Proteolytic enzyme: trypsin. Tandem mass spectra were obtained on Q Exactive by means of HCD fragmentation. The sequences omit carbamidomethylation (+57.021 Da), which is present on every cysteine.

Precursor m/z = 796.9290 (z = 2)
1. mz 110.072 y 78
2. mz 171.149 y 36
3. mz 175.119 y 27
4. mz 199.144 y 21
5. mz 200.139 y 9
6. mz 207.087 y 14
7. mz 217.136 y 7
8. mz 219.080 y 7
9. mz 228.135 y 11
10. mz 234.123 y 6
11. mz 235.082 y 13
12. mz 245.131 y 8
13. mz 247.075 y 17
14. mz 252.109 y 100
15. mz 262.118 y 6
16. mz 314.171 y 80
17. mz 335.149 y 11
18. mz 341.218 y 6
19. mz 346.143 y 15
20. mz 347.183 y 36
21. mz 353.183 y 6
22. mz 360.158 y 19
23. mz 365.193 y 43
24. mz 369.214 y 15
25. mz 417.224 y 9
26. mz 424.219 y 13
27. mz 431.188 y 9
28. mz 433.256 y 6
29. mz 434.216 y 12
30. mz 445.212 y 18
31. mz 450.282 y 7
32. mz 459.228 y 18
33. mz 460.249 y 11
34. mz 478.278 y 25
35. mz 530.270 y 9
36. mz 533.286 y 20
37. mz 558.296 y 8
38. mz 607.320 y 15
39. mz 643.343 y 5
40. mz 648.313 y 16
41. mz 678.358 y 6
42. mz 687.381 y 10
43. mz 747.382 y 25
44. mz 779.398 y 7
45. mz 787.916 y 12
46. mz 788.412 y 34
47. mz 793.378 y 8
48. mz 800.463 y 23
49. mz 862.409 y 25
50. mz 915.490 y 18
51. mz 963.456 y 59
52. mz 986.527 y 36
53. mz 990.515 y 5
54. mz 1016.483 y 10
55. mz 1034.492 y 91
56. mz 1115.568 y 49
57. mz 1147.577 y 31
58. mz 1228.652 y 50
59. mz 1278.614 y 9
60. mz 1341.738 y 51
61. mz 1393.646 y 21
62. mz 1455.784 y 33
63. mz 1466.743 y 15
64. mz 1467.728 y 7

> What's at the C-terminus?
R, arginine.

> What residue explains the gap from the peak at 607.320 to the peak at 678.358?
The two peaks differ by 71.038; this matches alanine (A), residue mass 71.037.

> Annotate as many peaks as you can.
175.119 is y1 +R, 460.249 is y4 +LGD, 687.381 is y6 +NI, 800.463 is y7 +I, 915.490 is y8 +D, 986.527 is y9 +A, 1115.568 is y10 +E, 1228.652 is y11 +L, 1341.738 is y12 +L, 1455.784 is y13 +N, 252.109 is b2 +HN, 365.193 is b3 +L, 478.278 is b4 +L, 607.320 is b5 +E, 678.358 is b6 +A, 793.378 is b7 +D, 235.082 is b2-NH3, 347.183 is b3-H2O, 643.343 is b12-H2O++, 450.282 is a4, 787.916 is precursor-H2O++, 788.412 is precursor-NH3++, 200.139 is internal NL-CO, 228.135 is internal NL, 341.218 is internal NLL, 110.072 is Imm-H

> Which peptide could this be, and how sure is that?
HNLLEADINILGDR
Estimated confidence: 0.90
Runners-up: n/a
Likely also present: VVDMLATDVDVVCR (2+), giving 199.144 is b2, 314.171 is b3, 335.149 is y2, 434.216 is y3, 445.212 is b4, 533.286 is y4, 558.296 is b5, 648.313 is y5, 747.382 is y6, 862.409 is y7, 963.456 is y8, 1034.492 is y9, 1147.577 is y10, 1278.614 is y11, 1393.646 is y12